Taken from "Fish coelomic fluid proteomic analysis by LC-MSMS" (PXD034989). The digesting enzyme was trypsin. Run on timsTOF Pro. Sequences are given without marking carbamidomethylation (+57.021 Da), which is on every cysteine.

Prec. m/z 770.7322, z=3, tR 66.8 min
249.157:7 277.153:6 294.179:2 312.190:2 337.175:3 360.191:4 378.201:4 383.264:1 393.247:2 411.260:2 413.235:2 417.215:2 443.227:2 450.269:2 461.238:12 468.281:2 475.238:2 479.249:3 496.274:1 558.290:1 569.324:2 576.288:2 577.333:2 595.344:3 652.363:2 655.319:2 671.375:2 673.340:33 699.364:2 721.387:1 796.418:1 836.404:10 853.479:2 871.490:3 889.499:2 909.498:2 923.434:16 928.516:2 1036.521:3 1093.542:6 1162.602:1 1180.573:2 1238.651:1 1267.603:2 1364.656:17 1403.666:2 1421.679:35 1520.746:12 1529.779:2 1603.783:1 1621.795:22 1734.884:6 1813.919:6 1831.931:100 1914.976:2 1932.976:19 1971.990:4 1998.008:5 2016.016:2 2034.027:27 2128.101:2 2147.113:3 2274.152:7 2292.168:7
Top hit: YLTTPITVGPSSGLSYPTHYR, confident
Modifications: none
Molecular formula: C106H160N26O32
Monoisotopic mass: 2309.1692 Da
Cleavages seen: 17 of 20
Identified fragments: 249.157 a2; 277.153 b2; 294.179 internal TPI-H2O; 312.190 internal TPI; 337.175 y5 2+; 360.191 b3-H2O; 378.201 b3; 411.260 internal PITV; 413.235 internal LTTP; 461.238 b4-H2O; 468.281 internal PITVG; 475.238 y3; 479.249 b4; 558.290 b5-H2O; 576.288 y4; 671.375 b6-H2O; 673.340 y5; 836.404 y6; 871.490 b8-H2O; 889.499 b8; 923.434 y7; 928.516 b9-H2O; 1036.521 y8; 1093.542 y9; 1180.573 y10; 1267.603 y11; 1364.656 y12; 1403.666 y13-H2O; 1421.679 y13; 1520.746 y14; 1603.783 y15-H2O; 1621.795 y15; 1734.884 b17; 1813.919 y17-H2O; 1831.931 y17; 1914.976 y18-H2O; 1932.976 y18; 2016.016 y19-H2O; 2034.027 y19; 2147.113 y20